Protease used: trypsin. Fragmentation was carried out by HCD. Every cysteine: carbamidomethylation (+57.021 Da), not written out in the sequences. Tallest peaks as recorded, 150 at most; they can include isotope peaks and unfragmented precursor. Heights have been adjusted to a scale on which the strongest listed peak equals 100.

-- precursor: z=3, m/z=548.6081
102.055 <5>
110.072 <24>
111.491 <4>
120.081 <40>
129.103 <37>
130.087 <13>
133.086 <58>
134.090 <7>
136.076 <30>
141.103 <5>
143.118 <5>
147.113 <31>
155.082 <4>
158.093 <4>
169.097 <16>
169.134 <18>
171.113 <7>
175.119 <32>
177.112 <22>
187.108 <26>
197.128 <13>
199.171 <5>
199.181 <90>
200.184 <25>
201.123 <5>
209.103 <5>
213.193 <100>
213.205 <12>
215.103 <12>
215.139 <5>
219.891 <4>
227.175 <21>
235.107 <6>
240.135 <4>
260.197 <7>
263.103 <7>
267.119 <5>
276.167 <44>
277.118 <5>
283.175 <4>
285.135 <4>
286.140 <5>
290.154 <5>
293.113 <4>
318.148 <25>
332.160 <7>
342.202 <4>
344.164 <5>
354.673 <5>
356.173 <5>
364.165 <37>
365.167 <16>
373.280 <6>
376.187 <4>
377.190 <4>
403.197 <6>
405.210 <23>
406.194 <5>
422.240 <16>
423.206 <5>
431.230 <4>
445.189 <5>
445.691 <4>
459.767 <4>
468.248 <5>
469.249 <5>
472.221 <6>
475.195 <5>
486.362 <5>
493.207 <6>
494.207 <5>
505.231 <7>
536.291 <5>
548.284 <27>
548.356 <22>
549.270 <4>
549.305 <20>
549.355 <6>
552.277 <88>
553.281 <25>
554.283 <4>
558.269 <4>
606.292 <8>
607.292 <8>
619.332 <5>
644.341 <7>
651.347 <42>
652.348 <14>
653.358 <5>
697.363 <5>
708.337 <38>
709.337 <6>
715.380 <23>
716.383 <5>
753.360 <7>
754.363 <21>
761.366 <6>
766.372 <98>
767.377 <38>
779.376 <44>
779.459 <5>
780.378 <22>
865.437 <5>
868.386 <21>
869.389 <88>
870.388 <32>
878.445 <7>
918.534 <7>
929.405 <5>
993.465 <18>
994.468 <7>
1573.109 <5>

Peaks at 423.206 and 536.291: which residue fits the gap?
The residue matching the gap of 113.085 is leucine or isoleucine (L/I), residue mass 113.084.

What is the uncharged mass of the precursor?
That works out to 1642.802 Da: (m/z − 1.00728) × 3.

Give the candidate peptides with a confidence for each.
KM[Oxidation]FLGDAVDVFETR
Probability correct: 0.99

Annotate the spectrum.
766.372 = y6, 552.277 = y4, 779.376 = b7, 276.167 = y2, 651.347 = y5, 120.081 = immonium F, 767.377 = y6 iso1, 708.337 = b6, 175.119 = y1, 553.281 = y4 iso1, 405.210 = y3, 715.380 = b7-CH4SO, 780.378 = b7 iso1, 993.465 = b9, 652.348 = y5 iso1, 994.468 = b9 iso1, 878.445 = b8, 644.341 = b6-CH4SO, 761.366 = b7-H2O, 709.337 = b6 iso1, 716.383 = b7-CH4SO iso1, 423.206 = b3, 865.437 = y7, 286.140 = int. LGD, 536.291 = b4, 102.055 = immonium E, 354.673 = b6(2+), 554.283 = y4 iso2, 158.093 = y1-NH3, 376.187 = int. VFE

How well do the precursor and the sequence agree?
0.0 ppm, based on a calculated m/z of 548.6081.

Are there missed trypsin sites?
n = 1; after K1.

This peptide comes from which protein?
Nucleoporin p58/p45 (NUP58, Q9BVL2, Homo sapiens), residues 422 to 435.